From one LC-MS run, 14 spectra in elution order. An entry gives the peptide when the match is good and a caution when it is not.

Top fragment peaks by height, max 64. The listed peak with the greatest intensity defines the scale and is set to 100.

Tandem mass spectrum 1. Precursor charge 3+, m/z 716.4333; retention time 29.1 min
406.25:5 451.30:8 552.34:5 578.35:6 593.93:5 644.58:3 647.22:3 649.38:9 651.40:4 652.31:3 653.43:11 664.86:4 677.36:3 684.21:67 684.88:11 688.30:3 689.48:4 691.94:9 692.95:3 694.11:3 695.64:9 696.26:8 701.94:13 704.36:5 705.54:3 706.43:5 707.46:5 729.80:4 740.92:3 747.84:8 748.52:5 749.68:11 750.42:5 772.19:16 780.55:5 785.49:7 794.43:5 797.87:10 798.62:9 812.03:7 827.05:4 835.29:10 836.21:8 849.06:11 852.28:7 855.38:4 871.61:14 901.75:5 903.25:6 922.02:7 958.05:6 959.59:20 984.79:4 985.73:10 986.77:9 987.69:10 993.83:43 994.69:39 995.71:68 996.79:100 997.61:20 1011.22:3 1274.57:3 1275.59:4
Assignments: 871.61: y12(2+), 653.43: y3, 849.06: b12(2+), 649.38: b4, 747.84: b10(2+), 451.30: y1, 578.35: b3, 552.34: y2, 406.25: b1, 706.43: b5, 688.30: b5-H2O, 644.58: y6(2+)
Best hit: [TMTpro]-TATAGPGTTK[TMTpro]TTK[TMTpro] (90%)
Explained intensity: 12%
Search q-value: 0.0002

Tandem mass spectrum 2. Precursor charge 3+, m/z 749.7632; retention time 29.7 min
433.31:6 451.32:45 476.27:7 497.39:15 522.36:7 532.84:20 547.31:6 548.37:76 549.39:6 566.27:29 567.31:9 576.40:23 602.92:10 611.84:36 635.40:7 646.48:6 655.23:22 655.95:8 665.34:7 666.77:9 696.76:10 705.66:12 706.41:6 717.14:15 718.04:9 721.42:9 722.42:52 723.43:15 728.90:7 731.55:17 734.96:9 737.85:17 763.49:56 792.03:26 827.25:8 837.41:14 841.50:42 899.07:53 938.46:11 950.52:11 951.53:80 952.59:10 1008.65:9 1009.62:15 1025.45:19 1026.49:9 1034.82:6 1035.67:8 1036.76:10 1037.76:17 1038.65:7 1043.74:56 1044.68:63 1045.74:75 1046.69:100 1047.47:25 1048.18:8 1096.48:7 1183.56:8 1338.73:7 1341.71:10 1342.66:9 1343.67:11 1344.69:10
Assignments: 1046.69: b4-H2O, 763.49: b9(2+), 899.07: b12(2+), 722.42: y4, 451.32: y1, 841.50: b11(2+), 611.84: b6(2+), 566.27: y2, 792.03: b10(2+), 576.40: b5(2+), 655.23: b7(2+), 532.84: b4(2+), 1025.45: y7, 497.39: b3(2+), 723.43: y4 isotope, 837.41: y5, 938.46: y6, 602.92: b6-H2O(2+), 567.31: y2 isotope, 1026.49: y7 isotope, 1183.56: y9, 1096.48: y8, 665.34: y3, 646.48: b7-H2O(2+)
Best hit: [TMTpro]-K[TMTpro]QQASASTDGVDK[TMTpro] (99%)
Explained intensity: 47%
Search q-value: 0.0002

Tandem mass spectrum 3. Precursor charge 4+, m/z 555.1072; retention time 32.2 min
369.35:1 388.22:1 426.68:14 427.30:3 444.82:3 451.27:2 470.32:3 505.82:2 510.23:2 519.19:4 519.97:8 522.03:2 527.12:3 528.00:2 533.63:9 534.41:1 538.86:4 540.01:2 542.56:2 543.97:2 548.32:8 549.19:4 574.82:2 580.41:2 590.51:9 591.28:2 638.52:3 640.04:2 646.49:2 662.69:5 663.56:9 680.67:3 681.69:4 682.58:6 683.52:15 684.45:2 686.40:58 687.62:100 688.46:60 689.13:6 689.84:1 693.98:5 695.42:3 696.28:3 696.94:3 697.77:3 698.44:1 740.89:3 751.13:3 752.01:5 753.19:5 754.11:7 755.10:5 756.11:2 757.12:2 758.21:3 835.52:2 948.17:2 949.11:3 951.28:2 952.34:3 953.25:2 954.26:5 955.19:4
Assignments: 683.52: y8(2+), 426.68: b2(2+), 590.51: y6(2+), 519.97: b4(2+), 548.32: y2, 640.04: y7(2+), 451.27: y1
Best hit: [TMTpro]-K[TMTpro]DSVAAGK[TMTpro]PK[TMTpro] (90%)
Explained intensity: 13%
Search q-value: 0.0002

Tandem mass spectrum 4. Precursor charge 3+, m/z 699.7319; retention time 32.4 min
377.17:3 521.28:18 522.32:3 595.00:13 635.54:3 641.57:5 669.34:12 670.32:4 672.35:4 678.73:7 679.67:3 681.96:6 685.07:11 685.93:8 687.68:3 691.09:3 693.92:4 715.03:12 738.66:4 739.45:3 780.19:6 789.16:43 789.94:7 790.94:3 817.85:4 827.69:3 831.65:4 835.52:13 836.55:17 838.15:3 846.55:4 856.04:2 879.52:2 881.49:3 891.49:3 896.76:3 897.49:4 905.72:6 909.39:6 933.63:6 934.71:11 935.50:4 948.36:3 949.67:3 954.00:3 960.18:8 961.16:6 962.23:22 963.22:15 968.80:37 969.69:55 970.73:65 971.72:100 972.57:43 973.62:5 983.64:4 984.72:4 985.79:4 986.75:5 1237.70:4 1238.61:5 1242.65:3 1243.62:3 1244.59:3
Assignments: 789.16: y12(2+), 962.23: b13(2+), 521.28: b2, 595.00: y8(2+), 715.03: b8(2+), 669.34: y6, 909.39: b6, 670.32: y6 isotope, 846.55: y13(2+), 522.32: b2 isotope, 856.04: b11(2+)
Best hit: [TMTpro]-TDTGTESK[TMTpro]PQGVIR (99%)
Explained intensity: 20%
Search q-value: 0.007

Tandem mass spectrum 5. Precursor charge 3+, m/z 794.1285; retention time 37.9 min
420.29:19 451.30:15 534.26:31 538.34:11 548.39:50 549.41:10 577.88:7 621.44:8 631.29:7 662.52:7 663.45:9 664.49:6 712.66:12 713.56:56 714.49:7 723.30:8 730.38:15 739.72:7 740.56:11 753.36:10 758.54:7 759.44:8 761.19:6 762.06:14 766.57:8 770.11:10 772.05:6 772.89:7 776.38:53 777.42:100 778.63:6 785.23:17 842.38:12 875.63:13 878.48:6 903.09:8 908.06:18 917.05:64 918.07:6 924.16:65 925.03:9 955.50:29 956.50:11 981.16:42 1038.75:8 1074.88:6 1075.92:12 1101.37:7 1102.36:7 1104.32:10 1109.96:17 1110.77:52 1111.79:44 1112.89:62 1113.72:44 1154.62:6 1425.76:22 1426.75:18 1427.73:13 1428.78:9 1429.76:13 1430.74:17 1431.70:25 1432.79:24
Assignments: 924.16: y12(2+), 917.05: b12(2+), 713.56: y8(2+), 548.39: y2, 981.16: y13(2+), 534.26: b2, 955.50: b6, 1425.76: y8, 420.29: b1, 1426.75: y8 isotope, 908.06: b12-H2O(2+), 451.30: y1, 875.63: y11(2+), 842.38: b5, 956.50: b6 isotope, 770.11: y9(2+), 549.41: y2 isotope, 621.44: y6(2+), 631.29: b3, 577.88: y5(2+), 1154.62: y5, 761.19: y9-H2O(2+)
Best hit: [TMTpro]-DNPPNIPSSSSK[TMTpro]PK[TMTpro] (99%)
Explained intensity: 42%
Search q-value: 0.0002

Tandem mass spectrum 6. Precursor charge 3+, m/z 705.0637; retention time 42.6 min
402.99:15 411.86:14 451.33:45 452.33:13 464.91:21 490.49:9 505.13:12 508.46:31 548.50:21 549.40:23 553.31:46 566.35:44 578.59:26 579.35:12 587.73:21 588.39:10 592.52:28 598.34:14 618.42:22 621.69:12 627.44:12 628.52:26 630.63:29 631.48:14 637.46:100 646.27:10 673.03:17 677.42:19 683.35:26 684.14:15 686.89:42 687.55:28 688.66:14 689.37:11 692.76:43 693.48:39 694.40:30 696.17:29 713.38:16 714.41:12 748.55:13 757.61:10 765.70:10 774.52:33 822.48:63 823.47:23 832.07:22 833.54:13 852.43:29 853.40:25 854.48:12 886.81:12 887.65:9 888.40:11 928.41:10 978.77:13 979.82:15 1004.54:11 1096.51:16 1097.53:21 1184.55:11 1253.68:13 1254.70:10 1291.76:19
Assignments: 637.46: b10-H2O(2+), 822.48: y4, 553.31: b8(2+), 451.33: y1, 566.35: y2, 774.52: b12(2+), 694.40: y3, 823.47: y4 isotope, 832.07: b13(2+), 618.42: b3, 1291.76: b10, 677.42: y3-NH3 or a4, 411.86: y4(2+), 452.33: y1 isotope, 833.54: b5, 748.55: y11(2+), 1004.54: b7, 646.27: b10(2+)
Best hit: [TMTpro]-LTVSQGNTSVQQDK[TMTpro] (99%)
Explained intensity: 39%
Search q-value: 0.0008

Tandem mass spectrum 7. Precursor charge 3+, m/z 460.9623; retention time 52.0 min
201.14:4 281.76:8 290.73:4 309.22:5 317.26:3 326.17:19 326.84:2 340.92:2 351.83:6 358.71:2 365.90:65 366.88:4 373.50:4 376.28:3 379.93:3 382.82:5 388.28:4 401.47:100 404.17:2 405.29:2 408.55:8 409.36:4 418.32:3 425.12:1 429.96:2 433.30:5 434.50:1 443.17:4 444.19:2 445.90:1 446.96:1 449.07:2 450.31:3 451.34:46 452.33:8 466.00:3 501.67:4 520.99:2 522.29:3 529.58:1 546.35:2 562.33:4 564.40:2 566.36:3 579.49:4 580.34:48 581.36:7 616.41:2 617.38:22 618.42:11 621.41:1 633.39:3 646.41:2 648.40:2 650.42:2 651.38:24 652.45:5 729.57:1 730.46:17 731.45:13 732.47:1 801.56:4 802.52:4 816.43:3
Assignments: 401.47: b5(2+), 365.90: b4(2+), 580.34: y2, 451.34: y1, 651.38: y3, 617.38: b3, 326.17: y3(2+), 730.46: b4, 618.42: b3 isotope, 452.33: y1 isotope, 581.36: y2 isotope, 433.30: y1-H2O, 652.45: y3 isotope, 382.82: y4(2+), 801.56: b5, 562.33: y2-H2O, 633.39: y3-H2O
Best hit: [TMTpro]-LQAIAEK[TMTpro] (75%); else [TMTpro]-QLALAEK[TMTpro] (5%); else [TMTpro]-LAQLAEK[TMTpro] (5%)
Different peptides fit this precursor.

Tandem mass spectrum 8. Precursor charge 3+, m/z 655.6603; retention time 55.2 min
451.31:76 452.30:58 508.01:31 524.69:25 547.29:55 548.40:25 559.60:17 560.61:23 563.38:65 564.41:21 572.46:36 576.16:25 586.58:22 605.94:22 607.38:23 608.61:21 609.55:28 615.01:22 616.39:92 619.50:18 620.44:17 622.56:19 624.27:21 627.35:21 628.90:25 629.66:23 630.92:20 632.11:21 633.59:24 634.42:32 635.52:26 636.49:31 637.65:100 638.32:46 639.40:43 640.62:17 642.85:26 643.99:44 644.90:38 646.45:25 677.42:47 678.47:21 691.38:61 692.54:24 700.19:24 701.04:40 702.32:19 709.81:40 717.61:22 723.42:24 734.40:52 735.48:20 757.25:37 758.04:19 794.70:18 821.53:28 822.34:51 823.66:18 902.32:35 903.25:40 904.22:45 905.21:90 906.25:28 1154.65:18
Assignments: 616.39: y12(2+), 563.38: b8-H2O(2+), 691.38: y7, 547.29: y5, 734.40: b4, 822.34: y8, 677.42: b3, 638.32: b9(2+), 709.81: b11(2+), 701.04: b11-H2O(2+), 757.25: y15(2+), 572.46: b8(2+), 634.42: y6, 548.40: y5 isotope, 628.90: b9-H2O(2+), 692.54: y7 isotope, 678.47: b3 isotope, 735.48: b4 isotope
Best hit: [TMTpro]-FPQGPPSQMGSPMGSR (90%)
Explained intensity: 36%
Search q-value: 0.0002

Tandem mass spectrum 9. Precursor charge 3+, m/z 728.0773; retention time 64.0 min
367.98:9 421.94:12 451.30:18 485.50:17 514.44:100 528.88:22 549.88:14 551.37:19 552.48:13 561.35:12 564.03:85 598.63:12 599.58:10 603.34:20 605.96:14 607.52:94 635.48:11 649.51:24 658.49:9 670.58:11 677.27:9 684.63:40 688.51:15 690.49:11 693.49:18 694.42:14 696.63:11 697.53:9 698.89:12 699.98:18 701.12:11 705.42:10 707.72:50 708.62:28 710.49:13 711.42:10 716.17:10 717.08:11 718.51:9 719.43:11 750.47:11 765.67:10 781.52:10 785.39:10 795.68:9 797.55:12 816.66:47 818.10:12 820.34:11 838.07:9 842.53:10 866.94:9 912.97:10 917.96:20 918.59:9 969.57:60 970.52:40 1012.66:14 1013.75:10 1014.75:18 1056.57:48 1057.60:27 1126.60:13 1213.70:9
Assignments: 514.44: b9(2+) or b3-H2O, 607.52: b11(2+), 564.03: b10(2+), 969.57: y9, 1056.57: y10, 1057.60: y10 isotope, 528.88: y10(2+), 603.34: b4, 688.51: y6, 1126.60: b10, 690.49: b13-H2O(2+), 785.39: y7, 842.53: b7, 1213.70: b11
Best hit: [TMTpro]-LGGAPAAQGVSPSPSAILER (90%)
Explained intensity: 41%
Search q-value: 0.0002

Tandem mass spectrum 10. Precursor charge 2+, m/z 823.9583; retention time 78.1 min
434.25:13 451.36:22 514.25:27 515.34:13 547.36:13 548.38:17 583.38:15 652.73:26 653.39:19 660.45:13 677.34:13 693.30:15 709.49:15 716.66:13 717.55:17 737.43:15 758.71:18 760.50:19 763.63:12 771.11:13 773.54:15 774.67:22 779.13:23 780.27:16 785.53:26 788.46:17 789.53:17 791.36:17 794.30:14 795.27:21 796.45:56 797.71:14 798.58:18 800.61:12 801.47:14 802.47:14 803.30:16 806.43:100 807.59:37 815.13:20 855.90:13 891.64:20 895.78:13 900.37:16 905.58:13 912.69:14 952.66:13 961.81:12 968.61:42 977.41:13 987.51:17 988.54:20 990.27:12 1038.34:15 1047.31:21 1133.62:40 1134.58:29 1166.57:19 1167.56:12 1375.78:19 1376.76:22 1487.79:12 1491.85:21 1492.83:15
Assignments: 1133.62: b8, 1134.58: b8 isotope, 514.25: y4, 774.67: b5, 815.13: parent-H2O(2+), 1375.78: b10, 717.55: b4, 987.51: y9, 434.25: b1, 905.58: b6, 660.45: b3, 547.36: b2, 515.34: y4 isotope
Best hit: [TMTpro]-EIIGGMLDIEPR (90%)
Explained intensity: 20%
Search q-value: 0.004

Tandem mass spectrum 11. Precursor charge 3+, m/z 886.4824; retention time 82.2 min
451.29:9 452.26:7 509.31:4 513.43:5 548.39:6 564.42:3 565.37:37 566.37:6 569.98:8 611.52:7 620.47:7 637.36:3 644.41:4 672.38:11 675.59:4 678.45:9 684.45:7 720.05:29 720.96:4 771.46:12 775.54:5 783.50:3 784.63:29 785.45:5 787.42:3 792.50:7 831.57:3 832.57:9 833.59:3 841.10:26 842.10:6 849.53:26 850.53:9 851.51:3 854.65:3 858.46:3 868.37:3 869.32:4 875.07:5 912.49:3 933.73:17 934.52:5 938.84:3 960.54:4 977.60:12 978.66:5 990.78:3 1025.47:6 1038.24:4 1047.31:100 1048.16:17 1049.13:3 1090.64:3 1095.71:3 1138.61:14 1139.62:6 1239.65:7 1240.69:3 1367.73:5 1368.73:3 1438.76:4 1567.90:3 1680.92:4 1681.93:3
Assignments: 1047.31: b16(2+), 565.37: y2, 720.05: b10(2+), 784.63: b11(2+), 841.10: b12(2+), 849.53: y5, 933.73: b14(2+), 1138.61: b7, 977.60: y6, 451.29: y1, 678.45: y3, 850.53: y5 isotope, 684.45: b9(2+), 792.50: y4, 1239.65: b8, 566.37: y2 isotope, 1139.62: b7 isotope, 1025.47: b6, 548.39: y2-NH3, 1367.73: b9, 978.66: y6 isotope, 1680.92: b12, 1438.76: b10, 960.54: y6-NH3, 1368.73: b9 isotope, 1681.93: b12 isotope, 1090.64: y7, 831.57: y5-H2O, 912.49: b5, 1240.69: b8 isotope, 1567.90: b11, 783.50: b4
Best hit: [TMTpro]-DAYEELLTQAEIQGNINK[TMTpro] (99%)
Explained intensity: 71%
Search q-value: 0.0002

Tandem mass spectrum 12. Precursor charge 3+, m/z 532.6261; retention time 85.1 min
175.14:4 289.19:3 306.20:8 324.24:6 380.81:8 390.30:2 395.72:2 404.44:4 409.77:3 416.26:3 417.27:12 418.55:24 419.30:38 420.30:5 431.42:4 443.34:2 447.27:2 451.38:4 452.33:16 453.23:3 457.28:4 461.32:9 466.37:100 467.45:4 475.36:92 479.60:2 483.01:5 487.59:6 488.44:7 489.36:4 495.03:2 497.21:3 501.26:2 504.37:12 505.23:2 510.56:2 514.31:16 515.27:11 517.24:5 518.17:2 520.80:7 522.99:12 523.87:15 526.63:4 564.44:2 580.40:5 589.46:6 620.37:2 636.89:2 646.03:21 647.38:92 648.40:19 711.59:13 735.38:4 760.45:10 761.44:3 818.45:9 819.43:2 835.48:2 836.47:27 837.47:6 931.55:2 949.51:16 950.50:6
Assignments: 466.37: b6-H2O(2+), 475.36: b6(2+), 647.38: y5, 419.30: y3, 836.47: b5, 646.03: b9(2+), 648.40: y5 isotope, 949.51: b6, 711.59: b10(2+), 522.99: b7-H2O(2+), 760.45: y6, 818.45: b5-H2O, 306.20: y2, 380.81: y6(2+), 589.46: b8(2+), 837.47: b5 isotope, 950.50: b6 isotope, 324.24: y5(2+), 517.24: y4-NH3, 420.30: y3 isotope, 735.38: b4, 431.42: y7(2+), 175.14: y1, 409.77: b5-H2O(2+), 289.19: y2-NH3, 761.44: y6 isotope, 819.43: b5-H2O isotope, 931.55: b6-H2O, 518.17: y4-NH3 isotope, 390.30: a1, 620.37: b3
Best hit: [TMTpro]-LSDDTLLDIMR (99%)
Explained intensity: 73%
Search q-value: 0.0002

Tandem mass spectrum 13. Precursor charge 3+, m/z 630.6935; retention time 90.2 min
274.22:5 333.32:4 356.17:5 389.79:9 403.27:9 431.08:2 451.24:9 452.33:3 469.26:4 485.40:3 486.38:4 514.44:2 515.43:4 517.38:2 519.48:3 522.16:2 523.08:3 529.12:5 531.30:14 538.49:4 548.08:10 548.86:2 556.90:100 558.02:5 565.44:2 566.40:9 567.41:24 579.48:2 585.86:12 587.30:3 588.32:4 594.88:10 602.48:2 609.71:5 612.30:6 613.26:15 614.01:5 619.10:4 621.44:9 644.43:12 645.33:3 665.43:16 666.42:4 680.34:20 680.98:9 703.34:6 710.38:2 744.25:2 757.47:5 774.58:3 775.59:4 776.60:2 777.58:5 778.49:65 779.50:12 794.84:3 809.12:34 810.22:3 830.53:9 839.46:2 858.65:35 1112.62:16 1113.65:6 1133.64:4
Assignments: 556.90: y9(2+), 778.49: b4, 858.65: b12(2+), 809.12: b11(2+), 567.41: b7(2+), 680.34: b9(2+), 665.43: b3, 1112.62: y9, 613.26: y10(2+), 531.30: y4, 644.43: y5, 779.50: b4 isotope, 566.40: b2, 403.27: y3, 389.79: b4(2+), 1113.65: y9 isotope, 274.22: y2, 757.47: y6, 1133.64: b7, 666.42: b3 isotope, 645.33: y5 isotope
Best hit: [TMTpro]-NFVLPEEIIQEVR (99%)
Explained intensity: 68%
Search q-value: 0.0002

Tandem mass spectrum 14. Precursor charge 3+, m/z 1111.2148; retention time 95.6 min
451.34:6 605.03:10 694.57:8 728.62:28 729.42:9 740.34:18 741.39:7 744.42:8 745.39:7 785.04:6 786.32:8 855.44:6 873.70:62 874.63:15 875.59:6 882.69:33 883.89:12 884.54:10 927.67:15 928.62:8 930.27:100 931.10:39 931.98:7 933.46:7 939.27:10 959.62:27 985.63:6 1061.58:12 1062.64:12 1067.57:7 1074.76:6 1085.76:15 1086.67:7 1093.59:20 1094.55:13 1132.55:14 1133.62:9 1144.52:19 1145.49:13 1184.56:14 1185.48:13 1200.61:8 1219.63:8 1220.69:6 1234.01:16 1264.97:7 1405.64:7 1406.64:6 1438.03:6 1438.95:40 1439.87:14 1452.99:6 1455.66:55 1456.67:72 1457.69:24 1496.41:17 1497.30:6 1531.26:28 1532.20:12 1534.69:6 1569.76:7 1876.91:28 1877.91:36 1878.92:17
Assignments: 930.27: b13-H2O(2+), 1455.66: y14, 1877.91: b13 isotope, 882.69: b12(2+), 728.62: y14(2+), 1876.91: b13, 1144.52: y11, 740.34: y8, 1085.76: b16-H2O(2+), 1132.55: b7, 1145.49: y11 isotope, 1061.58: b6, 939.27: b13(2+), 1133.62: b7 isotope, 1219.63: b8, 744.42: b4-NH3, 741.39: y8 isotope, 1405.64: b9, 785.04: y15(2+), 1534.69: b10, 855.44: y9, 1220.69: b8 isotope, 1406.64: b9 isotope
Best hit: [TMTpro]-VEEVNWASWEQTLPTLC[Carbamidomethyl]EDPSGAGVPR (90%)
Explained intensity: 42%
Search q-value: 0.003

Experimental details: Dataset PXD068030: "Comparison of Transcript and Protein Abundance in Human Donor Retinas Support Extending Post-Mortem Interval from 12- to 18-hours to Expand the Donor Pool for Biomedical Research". Source species: Homo sapiens. Experimental condition: material: retina (macular punch inferior to fovea); mixed in multiplex: post-mortem interval 12 h and 18 h, 7 donors; fraction: high pH fraction 24% acetonitrile. Proteins were cut into peptides with trypsin. The mass spectrometer used was Orbitrap Eclipse, with CID as the fragmentation method. Fragments were measured at unit resolution, so match them within 0.5 m/z.